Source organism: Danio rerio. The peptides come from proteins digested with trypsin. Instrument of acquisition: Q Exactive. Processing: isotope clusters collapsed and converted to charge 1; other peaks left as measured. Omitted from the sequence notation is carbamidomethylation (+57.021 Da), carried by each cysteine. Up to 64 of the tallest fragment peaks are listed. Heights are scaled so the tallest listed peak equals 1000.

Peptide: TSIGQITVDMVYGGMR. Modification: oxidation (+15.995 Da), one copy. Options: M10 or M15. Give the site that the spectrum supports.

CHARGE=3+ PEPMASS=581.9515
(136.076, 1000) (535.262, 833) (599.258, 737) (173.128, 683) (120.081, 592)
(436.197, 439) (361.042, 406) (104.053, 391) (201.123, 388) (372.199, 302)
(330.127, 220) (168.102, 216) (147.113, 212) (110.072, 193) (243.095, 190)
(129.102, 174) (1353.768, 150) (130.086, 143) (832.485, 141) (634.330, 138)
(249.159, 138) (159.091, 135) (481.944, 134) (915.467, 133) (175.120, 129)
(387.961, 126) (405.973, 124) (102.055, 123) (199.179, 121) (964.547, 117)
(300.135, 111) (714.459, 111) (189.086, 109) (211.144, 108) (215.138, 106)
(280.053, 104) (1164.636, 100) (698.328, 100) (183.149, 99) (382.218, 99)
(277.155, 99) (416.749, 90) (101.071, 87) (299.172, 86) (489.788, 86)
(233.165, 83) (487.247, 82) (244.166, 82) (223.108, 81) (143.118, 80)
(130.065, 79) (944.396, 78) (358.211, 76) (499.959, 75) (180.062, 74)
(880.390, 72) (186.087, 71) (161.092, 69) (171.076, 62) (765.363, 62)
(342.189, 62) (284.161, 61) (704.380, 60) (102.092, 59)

Position of the modification: M15. Written out: TSIGQITVDMVYGGM(+15.99)R. y5²⁺ at 300.135, y4 at 436.197 and y5 at 599.258 can be explained by M15 but not by M10.

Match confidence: confident
Fragment annotation: Imm-Q = 101.071, Imm-M = 104.053, Imm-Y = 136.076, a2 = 161.092, b2-H2O = 171.076, y1 = 175.120, b2 = 189.086, b3-H2O = 284.161, internal IGQ = 299.172, y5²⁺ = 300.135, y4-CH4SO = 372.199, y4 = 436.197, b5 = 487.247, y5-CH4SO = 535.262, y5 = 599.258, y6-CH4SO = 634.330, y6 = 698.328, b9 = 915.467, y8 = 944.396